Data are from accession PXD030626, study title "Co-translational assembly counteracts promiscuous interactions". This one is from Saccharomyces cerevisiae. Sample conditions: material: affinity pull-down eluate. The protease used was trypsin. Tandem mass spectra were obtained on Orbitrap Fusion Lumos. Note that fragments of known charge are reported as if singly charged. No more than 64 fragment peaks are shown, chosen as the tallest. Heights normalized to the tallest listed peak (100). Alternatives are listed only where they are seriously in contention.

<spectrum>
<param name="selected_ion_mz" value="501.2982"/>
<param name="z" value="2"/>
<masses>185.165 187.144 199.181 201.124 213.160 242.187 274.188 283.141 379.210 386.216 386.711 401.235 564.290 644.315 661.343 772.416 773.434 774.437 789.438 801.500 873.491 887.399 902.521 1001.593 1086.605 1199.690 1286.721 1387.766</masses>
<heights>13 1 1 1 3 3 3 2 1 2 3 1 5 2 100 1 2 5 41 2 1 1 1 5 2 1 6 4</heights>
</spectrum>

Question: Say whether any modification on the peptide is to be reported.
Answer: No.

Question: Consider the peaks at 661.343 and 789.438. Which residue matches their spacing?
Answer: Peak-to-peak difference 128.095; matches lysine (K), residue mass 128.095.

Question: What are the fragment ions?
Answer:
m/z 379.210: y3 +FGR
m/z 564.290: y5 +GQ
m/z 661.343: y6 +P
m/z 789.438: y7 +K
m/z 902.521: y8 +I
m/z 213.160: b2 +VI
m/z 644.315: y6-NH3
m/z 772.416: y7-NH3
m/z 386.711: y7-NH3^2
m/z 185.165: a2
m/z 1001.593: precursor
m/z 242.187: int(IK)
m/z 283.141: int(PGQ)

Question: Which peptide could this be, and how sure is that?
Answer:
1. VIKPGQFGR: confident, 99%

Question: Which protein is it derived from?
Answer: DNA-directed RNA polymerase I subunit RPA49 (RPA49, Q01080), residues 304 to 312.

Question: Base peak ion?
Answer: m/z 661.343 represents y6, namely the last 6 residues (PGQFGR), charge 1+.

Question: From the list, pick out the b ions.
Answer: b2.

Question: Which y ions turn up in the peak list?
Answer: y3, y5, y6, y7 and y8.